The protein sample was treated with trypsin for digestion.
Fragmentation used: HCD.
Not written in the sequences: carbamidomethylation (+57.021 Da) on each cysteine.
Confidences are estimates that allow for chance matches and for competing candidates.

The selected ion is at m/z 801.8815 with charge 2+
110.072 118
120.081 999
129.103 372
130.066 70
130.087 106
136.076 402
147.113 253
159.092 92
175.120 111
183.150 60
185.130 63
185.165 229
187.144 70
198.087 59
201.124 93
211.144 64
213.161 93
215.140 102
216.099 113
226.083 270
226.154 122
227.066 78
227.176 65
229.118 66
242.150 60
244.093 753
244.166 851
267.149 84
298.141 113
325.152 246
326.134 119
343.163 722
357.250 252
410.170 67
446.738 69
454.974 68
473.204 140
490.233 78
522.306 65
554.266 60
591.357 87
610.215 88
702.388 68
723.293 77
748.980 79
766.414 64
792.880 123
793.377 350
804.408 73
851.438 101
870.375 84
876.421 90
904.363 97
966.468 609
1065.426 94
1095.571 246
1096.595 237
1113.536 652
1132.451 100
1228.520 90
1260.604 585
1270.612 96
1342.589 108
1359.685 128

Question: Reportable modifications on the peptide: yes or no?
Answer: Modifications to report: none.

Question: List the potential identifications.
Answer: {"QDVFFDMEAYLPK": "very strong, 99%"}

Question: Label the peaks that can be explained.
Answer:
mz,ion
120.081,imm F
129.103,y1-H2O
130.087,y1-NH3
136.076,imm Y
147.113,y1
183.150,internal-LP-CO
211.144,internal-LP
216.099,a2
226.083,b2-H2O
226.154,y2-H2O
227.066,b2-NH3
244.093,b2
244.166,y2
325.152,b3-H2O
326.134,b3-NH3
343.163,b3
357.250,y3
473.204,b4-NH3
490.233,b4
591.357,y5
702.388,y6-H2O
792.880,p-H2O^2
793.377,p-NH3^2
851.438,y7
966.468,y8
1065.426,b9-H2O
1113.536,y9
1228.520,b10-H2O
1260.604,y10
1342.589,b11-NH3
1359.685,y11

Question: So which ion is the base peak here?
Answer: m/z 120.081 is labelled imm F, which refers to the immonium ion of phenylalanine.

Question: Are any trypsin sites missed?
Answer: No missed sites.

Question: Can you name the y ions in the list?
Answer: y1, y2, y3, y5, y7, y8, y9, y10 and y11.

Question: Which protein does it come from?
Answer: Transmembrane protein 120B (TMEM120B, A0PK00), residues 87 to 99.